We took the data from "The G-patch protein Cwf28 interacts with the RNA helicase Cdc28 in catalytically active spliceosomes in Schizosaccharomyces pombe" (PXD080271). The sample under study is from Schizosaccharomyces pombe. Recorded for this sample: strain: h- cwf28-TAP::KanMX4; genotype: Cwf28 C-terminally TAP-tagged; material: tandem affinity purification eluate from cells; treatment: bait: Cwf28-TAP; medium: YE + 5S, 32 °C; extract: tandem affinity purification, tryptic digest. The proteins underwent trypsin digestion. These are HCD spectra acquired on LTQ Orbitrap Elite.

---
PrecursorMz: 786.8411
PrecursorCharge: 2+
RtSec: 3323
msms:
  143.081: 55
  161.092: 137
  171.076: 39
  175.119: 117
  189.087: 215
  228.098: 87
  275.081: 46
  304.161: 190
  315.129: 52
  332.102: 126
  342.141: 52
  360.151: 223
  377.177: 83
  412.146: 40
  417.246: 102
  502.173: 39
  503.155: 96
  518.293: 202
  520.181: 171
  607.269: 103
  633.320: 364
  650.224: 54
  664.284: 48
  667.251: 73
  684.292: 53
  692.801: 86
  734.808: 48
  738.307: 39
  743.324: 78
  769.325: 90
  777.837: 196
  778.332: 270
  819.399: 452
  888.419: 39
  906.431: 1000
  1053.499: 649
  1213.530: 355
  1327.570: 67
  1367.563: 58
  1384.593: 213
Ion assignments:
| m/z | ion |
|---|---|
| 161.092 | a(2) |
| 171.076 | b(2)-H2O |
| 175.119 | y(1) |
| 189.087 | b(2) |
| 228.098 | b(3)-H2O |
| 275.081 | int. NC[Carbamidomethyl] |
| 304.161 | y(2) |
| 332.102 | int. GNC[Carbamidomethyl] |
| 342.141 | b(4)-H2O |
| 360.151 | b(4) |
| 417.246 | y(3) |
| 502.173 | b(5)-H2O |
| 503.155 | b(5)-NH3 |
| 518.293 | y(4) |
| 520.181 | b(5) |
| 607.269 | y(9)++ |
| 633.320 | y(5) |
| 650.224 | b(6)-NH3 |
| 664.284 | y(10)++ |
| 667.251 | b(6) |
| 684.292 | y(11)-NH3++ |
| 692.801 | y(11)++ |
| 734.808 | y(12)-NH3++ |
| 743.324 | y(12)++ |
| 777.837 | precursor-H2O++ |
| 778.332 | precursor-NH3++ |
| 819.399 | y(6) |
| 888.419 | y(7)-H2O |
| 906.431 | y(7) |
| 1053.499 | y(8) |
| 1213.530 | y(9) |
| 1327.570 | y(10) |
| 1367.563 | y(11)-NH3 |
| 1384.593 | y(11) |
Top hit: STGNC[Carbamidomethyl]FSWDTIER, 99%
Modifications: carbamidomethylation on C5 | Molecular formula: C66H97N19O24S | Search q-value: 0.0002 | Protein: Peptidyl-prolyl cis-trans isomerase cyp8 (cyp8, Q09928)